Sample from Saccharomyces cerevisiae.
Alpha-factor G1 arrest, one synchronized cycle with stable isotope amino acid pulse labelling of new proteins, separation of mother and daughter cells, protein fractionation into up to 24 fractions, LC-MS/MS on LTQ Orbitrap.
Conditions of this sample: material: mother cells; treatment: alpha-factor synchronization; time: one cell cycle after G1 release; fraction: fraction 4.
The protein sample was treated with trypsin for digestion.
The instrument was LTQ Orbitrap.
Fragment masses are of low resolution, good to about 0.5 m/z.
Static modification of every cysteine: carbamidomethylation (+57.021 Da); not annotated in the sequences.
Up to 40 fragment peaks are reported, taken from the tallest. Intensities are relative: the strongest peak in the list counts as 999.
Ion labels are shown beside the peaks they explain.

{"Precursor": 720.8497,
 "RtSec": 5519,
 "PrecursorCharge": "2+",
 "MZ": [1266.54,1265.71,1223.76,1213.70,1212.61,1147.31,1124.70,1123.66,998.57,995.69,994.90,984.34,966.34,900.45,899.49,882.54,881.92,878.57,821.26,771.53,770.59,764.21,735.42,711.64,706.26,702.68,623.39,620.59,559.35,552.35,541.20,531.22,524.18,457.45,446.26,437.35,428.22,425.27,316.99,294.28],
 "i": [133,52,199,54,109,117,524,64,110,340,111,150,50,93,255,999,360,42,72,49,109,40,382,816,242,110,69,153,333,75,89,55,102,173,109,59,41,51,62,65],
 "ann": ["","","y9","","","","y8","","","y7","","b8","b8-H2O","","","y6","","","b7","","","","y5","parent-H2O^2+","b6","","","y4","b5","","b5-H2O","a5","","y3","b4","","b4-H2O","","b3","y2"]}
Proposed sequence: GCVEIFDYYLR(+6.02) (99%)
Modified residues: a heavy SILAC label on R11
Chemical formula: C60[13C]6H95N15O19S
Theoretical neutral mass: 1439.6851 Da
Precursor error: -0.2 ppm
Matched intensity: 69%
Bond coverage: 8 of 10
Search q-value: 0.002
Order not fixed by the main ion series: G1-C2, L10-R11